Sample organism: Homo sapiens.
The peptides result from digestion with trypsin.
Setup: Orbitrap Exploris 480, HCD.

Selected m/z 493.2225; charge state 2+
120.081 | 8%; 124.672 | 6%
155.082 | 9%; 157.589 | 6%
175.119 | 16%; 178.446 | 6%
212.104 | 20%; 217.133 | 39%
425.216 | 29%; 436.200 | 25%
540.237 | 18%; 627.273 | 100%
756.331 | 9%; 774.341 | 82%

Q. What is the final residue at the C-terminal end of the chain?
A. R, arginine.

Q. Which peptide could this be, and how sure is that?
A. GGPFSDSYR
Certainty: 99%

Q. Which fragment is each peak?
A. y(5) (627.273), y(6) (774.341), y(3) (425.216), y(7)++ (436.200), b(3) (212.104), y(4) (540.237), y(1) (175.119), internal-GP (155.082), y(6)-H2O (756.331), immonium F (120.081)